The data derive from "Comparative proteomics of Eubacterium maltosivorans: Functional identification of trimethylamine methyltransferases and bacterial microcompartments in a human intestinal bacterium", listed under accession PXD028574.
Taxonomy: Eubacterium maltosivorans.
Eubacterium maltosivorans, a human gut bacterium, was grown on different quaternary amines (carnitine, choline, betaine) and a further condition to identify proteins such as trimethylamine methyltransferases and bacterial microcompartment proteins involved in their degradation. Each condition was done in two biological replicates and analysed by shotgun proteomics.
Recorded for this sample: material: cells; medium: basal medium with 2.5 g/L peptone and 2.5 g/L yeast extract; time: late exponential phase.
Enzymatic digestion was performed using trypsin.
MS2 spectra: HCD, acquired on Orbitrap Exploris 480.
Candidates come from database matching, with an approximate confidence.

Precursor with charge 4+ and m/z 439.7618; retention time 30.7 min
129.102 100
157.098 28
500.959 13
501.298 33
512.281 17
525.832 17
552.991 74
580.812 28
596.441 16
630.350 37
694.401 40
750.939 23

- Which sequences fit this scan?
  VGVLKVHLFRPFSEK (confidence 99%)

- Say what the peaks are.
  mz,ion
129.102,a2
157.098,b2
500.959,y12^3
512.281,y8^2
552.991,y14^3
580.812,y9^2
630.350,y10^2
694.401,y11^2
750.939,y12^2

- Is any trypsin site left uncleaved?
  1, located after K5.